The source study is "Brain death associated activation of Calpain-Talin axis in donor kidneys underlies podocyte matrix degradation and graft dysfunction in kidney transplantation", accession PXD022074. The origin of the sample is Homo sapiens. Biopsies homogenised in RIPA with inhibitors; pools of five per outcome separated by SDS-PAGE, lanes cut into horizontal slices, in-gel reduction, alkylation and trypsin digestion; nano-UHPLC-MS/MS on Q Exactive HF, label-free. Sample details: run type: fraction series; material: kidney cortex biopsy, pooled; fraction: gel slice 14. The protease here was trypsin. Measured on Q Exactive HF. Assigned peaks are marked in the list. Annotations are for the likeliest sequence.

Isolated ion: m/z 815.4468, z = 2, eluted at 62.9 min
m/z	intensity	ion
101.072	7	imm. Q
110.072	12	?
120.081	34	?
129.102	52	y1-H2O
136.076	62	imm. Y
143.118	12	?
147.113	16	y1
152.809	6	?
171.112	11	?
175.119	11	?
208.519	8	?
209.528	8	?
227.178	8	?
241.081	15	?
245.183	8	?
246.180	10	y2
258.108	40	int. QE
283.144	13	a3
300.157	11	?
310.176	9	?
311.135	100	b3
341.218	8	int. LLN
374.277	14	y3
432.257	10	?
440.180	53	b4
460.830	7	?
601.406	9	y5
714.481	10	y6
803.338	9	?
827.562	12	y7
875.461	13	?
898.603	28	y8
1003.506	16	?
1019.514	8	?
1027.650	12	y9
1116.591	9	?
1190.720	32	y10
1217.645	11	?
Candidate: [-17.0265]-QAQEYEALLNIKVK
Confidence: 99%
PTMs: cyclisation to pyroglutamate on the N-terminus
Share of listed intensity explained: 67%
Backbone bonds with an ion: 10 of 13
Source protein: Keratin, type I cytoskeletal 18 (KRT18, P05783)
Neutral mass: 1628.879 Da